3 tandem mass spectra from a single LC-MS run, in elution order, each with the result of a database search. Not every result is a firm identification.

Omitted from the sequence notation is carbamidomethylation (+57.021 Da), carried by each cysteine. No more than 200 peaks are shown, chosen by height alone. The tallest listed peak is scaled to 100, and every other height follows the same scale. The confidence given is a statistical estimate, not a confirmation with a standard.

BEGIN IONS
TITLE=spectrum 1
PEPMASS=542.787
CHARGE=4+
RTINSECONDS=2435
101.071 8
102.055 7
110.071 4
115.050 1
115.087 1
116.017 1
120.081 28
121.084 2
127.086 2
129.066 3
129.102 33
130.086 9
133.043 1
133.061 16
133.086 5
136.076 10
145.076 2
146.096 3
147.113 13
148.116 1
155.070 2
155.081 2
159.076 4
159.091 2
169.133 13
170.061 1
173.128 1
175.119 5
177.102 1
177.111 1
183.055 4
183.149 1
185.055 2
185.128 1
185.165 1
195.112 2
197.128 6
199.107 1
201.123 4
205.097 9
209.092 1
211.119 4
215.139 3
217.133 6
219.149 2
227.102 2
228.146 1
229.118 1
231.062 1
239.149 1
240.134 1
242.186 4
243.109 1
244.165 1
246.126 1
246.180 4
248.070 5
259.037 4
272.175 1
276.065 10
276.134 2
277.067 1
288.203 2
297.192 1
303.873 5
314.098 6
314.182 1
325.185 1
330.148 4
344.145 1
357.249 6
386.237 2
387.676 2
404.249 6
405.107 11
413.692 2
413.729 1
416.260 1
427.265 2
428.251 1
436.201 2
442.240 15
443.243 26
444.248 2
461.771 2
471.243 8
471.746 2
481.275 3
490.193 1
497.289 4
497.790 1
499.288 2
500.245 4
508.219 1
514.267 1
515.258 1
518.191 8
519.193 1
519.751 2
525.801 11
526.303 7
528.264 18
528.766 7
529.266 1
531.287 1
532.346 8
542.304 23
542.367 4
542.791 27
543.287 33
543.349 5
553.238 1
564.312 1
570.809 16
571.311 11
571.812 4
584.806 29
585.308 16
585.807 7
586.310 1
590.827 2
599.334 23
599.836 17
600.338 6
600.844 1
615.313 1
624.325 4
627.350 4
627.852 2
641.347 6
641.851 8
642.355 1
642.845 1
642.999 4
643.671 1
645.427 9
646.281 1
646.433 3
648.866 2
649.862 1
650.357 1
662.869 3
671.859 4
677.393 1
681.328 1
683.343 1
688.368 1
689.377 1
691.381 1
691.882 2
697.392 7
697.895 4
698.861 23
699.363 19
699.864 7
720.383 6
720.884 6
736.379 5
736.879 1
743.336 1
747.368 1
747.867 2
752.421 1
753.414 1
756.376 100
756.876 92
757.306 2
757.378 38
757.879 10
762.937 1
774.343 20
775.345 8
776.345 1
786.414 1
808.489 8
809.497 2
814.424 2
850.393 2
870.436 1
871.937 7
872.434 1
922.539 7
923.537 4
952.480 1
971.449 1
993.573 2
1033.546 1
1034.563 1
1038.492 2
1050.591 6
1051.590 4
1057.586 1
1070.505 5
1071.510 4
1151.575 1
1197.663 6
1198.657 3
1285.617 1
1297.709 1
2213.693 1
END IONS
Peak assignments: y1 = 147.113 | y2 = 246.180 | y4 = 404.249 | y5 = 532.346 | y6 = 645.427 | y7 = 808.489 | y8 = 922.539 | y8++ = 461.771 | y9 = 993.573 | y9++ = 497.289 | y10 = 1050.591 | y10++ = 525.801 | y11 = 1197.663 | y11++ = 599.334 | y12++ = 648.866 | y13++ = 697.392 | b2 = 276.065 | b3 = 405.107 | b4 = 518.191 | b5 = 646.281 | b6 = 774.343 | b6++ = 387.676 | b7++ = 436.201 | y1-H2O = 129.102 | y1-NH3 = 130.086 | y4-H2O = 386.237 | y11-NH3++ = 590.827 | y14-H2O++ = 752.421 | b17-H2O++ = 952.480 | a2 = 248.070 | a4 = 490.193 | internal-GAN = 243.109 | internal-FGA = 276.134 | internal-QPV = 325.185 | internal-EIKQ = 499.288 | imm Q = 101.071 | imm E = 102.055 | imm F = 120.081 | imm C(cam) = 133.043 | imm Y = 136.076 | imm F M+1 = 121.084 | y1 M+1 = 148.116 | b2 M+1 = 277.067 | y9++ M+1 = 497.790 | b4 M+1 = 519.193 | y10++ M+1 = 526.303 | y11++ M+1 = 599.836 | y11++ M+2 = 600.338 | y11++ M+3 = 600.844 | y6 M+1 = 646.433 | y13++ M+1 = 697.895 | b6 M+1 = 775.345 | b6 M+2 = 776.345 | y7 M+1 = 809.497 | y8 M+1 = 923.537 | y10 M+1 = 1051.590 | y11 M+1 = 1198.657
Peptide call: DCEIKQPVFGANYIKGTVK at M+1 99%
Bonds covered: 16 of 18; Species: Homo sapiens; Residues whose order the peaks leave open: D1-C2, G16-T17

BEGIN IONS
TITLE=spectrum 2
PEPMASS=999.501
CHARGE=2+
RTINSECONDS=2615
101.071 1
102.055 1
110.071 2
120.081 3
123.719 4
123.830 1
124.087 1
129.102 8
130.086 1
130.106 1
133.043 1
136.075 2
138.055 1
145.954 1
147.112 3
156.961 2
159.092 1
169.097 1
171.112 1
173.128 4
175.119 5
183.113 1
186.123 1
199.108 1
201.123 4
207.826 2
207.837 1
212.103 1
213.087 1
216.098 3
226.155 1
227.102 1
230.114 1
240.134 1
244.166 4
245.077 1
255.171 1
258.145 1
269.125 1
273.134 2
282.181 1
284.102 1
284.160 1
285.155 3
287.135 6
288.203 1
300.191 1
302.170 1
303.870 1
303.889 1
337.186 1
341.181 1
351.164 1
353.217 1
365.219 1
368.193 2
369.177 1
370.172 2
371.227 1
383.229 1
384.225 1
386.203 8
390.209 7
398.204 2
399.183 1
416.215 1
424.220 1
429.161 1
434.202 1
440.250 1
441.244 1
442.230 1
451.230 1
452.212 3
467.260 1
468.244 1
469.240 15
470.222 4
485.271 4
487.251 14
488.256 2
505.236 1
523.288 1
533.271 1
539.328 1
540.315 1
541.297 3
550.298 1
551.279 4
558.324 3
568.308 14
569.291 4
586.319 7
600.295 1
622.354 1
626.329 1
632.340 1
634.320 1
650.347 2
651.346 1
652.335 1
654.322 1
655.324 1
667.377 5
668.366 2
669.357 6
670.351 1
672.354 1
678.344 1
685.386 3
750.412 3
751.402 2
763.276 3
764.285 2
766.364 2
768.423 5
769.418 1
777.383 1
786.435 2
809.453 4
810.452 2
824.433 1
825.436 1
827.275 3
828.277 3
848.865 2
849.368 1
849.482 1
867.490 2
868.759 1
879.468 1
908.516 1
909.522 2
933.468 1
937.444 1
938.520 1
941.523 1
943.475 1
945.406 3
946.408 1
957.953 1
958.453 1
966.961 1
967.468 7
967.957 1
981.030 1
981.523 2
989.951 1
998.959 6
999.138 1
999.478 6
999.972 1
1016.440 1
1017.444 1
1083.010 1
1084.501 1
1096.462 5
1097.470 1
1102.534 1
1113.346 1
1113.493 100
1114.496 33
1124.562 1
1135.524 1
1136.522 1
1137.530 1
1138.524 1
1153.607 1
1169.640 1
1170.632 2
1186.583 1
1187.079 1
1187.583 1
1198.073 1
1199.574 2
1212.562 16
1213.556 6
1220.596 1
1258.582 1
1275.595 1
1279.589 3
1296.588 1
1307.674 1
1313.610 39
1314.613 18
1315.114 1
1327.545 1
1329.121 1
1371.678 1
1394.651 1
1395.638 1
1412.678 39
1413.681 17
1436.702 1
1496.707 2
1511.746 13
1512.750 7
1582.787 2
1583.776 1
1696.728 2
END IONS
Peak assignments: y1 = 175.119 | y3 = 390.209 | y4 = 505.236 | y9 = 1113.493 | y10 = 1212.562 | y11 = 1313.610 | y12 = 1412.678 | y13 = 1511.746 | y14 = 1582.787 | b2 = 201.123 | b3 = 302.170 | b4 = 416.215 | b5 = 487.251 | b6 = 586.319 | b7 = 685.386 | b8 = 786.435 | y9-NH3 = 1096.462 | y11-NH3 = 1296.588 | b2-H2O = 183.113 | b3-H2O = 284.160 | b4-H2O = 398.204 | b4-NH3 = 399.183 | b5-H2O = 469.240 | b5-NH3 = 470.222 | b6-H2O = 568.308 | b6-NH3 = 569.291 | b7-H2O = 667.377 | b7-NH3 = 668.366 | b8-H2O = 768.423 | b9-H2O = 867.490 | b10-NH3 = 981.523 | a2 = 173.128 | a6 = 558.324 | internal-AV = 171.112 | internal-TN = 216.098 | internal-TNA-H2O = 269.125 | internal-VVT-H2O = 282.181 | internal-NAV = 285.155 | internal-TNA = 287.135 | internal-VVT = 300.191 | internal-AVVT = 371.227 | internal-NAVV = 384.225 | internal-VTNA = 386.203 | imm Q = 101.071 | imm F = 120.081 | imm Y = 136.075 | b5 M+1 = 488.256 | y9-NH3 M+1 = 1097.470 | y9 M+1 = 1114.496 | y10 M+1 = 1213.556 | y11 M+1 = 1314.613 | y12 M+1 = 1413.681 | y13 M+1 = 1512.750
Peptide call: TVTNAVVTVP(+15.99)AYFNDSQR 30% / other 70%

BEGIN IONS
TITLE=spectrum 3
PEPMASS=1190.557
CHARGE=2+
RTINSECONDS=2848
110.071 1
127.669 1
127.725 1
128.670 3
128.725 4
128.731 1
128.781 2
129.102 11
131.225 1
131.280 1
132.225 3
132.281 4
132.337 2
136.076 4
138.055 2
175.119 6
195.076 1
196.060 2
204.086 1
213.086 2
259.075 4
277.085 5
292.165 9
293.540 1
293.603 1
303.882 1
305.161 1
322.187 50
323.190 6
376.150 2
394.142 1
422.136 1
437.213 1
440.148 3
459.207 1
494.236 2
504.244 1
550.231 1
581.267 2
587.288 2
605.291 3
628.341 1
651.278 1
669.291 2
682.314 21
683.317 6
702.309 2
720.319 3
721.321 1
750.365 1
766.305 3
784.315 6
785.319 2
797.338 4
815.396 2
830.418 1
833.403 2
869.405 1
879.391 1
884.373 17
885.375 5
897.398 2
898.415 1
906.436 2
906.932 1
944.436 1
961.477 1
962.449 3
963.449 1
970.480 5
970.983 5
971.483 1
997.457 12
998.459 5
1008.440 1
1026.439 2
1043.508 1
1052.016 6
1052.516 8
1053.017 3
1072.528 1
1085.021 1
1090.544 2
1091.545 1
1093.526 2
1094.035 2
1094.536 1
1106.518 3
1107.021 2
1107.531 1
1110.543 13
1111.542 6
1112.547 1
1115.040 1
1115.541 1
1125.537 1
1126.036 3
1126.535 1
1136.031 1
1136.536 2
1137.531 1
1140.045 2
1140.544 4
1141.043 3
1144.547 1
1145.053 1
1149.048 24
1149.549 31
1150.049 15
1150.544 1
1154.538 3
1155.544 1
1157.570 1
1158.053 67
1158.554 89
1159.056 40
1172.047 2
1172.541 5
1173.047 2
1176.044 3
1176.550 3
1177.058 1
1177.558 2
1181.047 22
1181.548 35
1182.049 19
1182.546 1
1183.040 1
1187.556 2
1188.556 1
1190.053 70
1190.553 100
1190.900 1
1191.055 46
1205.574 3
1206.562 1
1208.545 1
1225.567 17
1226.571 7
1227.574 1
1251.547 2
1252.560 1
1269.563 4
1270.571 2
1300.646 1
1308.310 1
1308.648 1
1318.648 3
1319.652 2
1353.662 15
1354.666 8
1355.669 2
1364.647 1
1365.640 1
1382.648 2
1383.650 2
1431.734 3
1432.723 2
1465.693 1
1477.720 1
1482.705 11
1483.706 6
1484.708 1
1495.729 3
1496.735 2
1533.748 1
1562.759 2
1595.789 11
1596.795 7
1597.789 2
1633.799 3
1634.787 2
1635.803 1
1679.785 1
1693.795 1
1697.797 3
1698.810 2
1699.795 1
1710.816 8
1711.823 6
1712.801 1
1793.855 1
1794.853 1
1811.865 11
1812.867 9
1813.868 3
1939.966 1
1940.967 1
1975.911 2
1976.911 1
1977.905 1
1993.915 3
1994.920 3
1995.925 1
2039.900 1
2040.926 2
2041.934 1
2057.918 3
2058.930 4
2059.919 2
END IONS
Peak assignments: y1 = 175.119 | y2 = 322.187 | y3 = 437.213 | y4 = 494.236 | y5 = 581.267 | y6 = 682.314 | y7 = 797.338 | y8 = 884.373 | y9 = 997.457 | y10 = 1110.543 | y11 = 1225.567 | y12 = 1353.662 | y13 = 1482.705 | y14 = 1595.789 | y15 = 1710.816 | y16 = 1811.865 | y16++ = 906.436 | y17 = 1939.966 | y17++ = 970.480 | y18++ = 1052.016 | y19++ = 1125.537 | b2 = 277.085 | b3 = 440.148 | b5 = 669.291 | b6 = 784.315 | b7 = 897.398 | b8 = 1026.439 | b9 = 1154.538 | b10 = 1269.563 | b11 = 1382.648 | b12 = 1495.729 | b14 = 1697.797 | b18 = 2057.918 | y2-NH3 = 305.161 | y11-NH3 = 1208.545 | y15-NH3 = 1693.795 | y16-H2O = 1793.855 | y17-H2O++ = 961.477 | y18-NH3++ = 1043.508 | y19-CH4SO++ = 1093.526 | b2-CH4SO = 213.086 | b2-H2O = 259.075 | b3-CH4SO = 376.150 | b3-H2O = 422.136 | b4-CH4SO = 504.244 | b4-H2O = 550.231 | b5-CH4SO = 605.291 | b5-H2O = 651.278 | b6-CH4SO = 720.319 | b6-H2O = 766.305 | b7-CH4SO = 833.403 | b7-H2O = 879.391 | b8-CH4SO = 962.449 | b8-H2O = 1008.440 | b9-CH4SO = 1090.544 | b9-H2O = 1136.536 | b10-CH4SO = 1205.574 | b10-H2O = 1251.547 | b11-CH4SO = 1318.648 | b11-H2O = 1364.647 | b12-CH4SO = 1431.734 | b12-H2O = 1477.720 | b14-CH4SO = 1633.799 | b14-H2O = 1679.785 | b18-CH4SO = 1993.915 | b18-H2O = 2039.900 | a7 = 869.405 | precursor-CH4SO++ = 1158.053 | precursor-H2O++ = 1181.047 | precursor++ = 1190.053 | internal-YK = 292.165 | internal-TDLE = 459.207 | imm Y = 136.076 | y2 M+1 = 323.190 | y6 M+1 = 683.317 | b6-CH4SO M+1 = 721.321 | b6 M+1 = 785.319 | y8 M+1 = 885.375 | y16++ M+1 = 906.932 | b8-CH4SO M+1 = 963.449 | y17++ M+1 = 970.983 | y17++ M+2 = 971.483 | y9 M+1 = 998.459 | y18++ M+1 = 1052.516 | y18++ M+2 = 1053.017 | b9-CH4SO M+1 = 1091.545 | y19-CH4SO++ M+1 = 1094.035 | y19-CH4SO++ M+2 = 1094.536 | y10 M+1 = 1111.542 | y10 M+2 = 1112.547 | y19++ M+1 = 1126.036 | y19++ M+2 = 1126.535 | b9-H2O M+1 = 1137.531 | b9 M+1 = 1155.544 | precursor-CH4SO++ M+1 = 1158.554 | precursor-CH4SO++ M+2 = 1159.056 | precursor-H2O++ M+1 = 1181.548 | precursor-H2O++ M+2 = 1182.049 | precursor-H2O++ M+3 = 1182.546 | precursor++ M+1 = 1190.553 | precursor++ M+2 = 1191.055 | y11 M+1 = 1226.571 | y11 M+2 = 1227.574 | b10-H2O M+1 = 1252.560 | b10 M+1 = 1270.571 | b11-CH4SO M+1 = 1319.652 | y12 M+1 = 1354.666 | y12 M+2 = 1355.669 | b11-H2O M+1 = 1365.640 | b11 M+1 = 1383.650 | y13 M+1 = 1483.706 | y13 M+2 = 1484.708 | b12 M+1 = 1496.735 | y14 M+1 = 1596.795 | y14 M+2 = 1597.789 | b14 M+1 = 1698.810 | y15 M+1 = 1711.823 | y16-H2O M+1 = 1794.853 | y16 M+1 = 1812.867 | y16 M+2 = 1813.868 | y17 M+1 = 1940.967 | b18-CH4SO M+1 = 1994.920 | b18-CH4SO M+2 = 1995.925 | b18 M+1 = 2058.930 | b18 M+2 = 2059.919
Peptide call: EM(+15.99)YKTDLEKDIISDTSGDFR at M+1 99%
Bonds covered: 19 of 19; Residues whose order the peaks leave open: none

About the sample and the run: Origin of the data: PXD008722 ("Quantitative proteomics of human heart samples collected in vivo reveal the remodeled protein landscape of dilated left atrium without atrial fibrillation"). Taxon: Homo sapiens. Deep label-free proteomics of cardiac biopsies taken during mitral valve surgery from patients with mitral valve regurgitation and dilated left atrium but no atrial fibrillation, comparing right atrium, left atrium and left ventricle. These runs cover only right atrial biopsies from three individuals, each pre-fractionated into 12 high-pH fractions. Sample details: material: right atrium biopsy; clinical group: mitral valve regurgitation; fraction: 1. Cleavage enzyme: trypsin. Instrument: Q Exactive; fragmentation: HCD.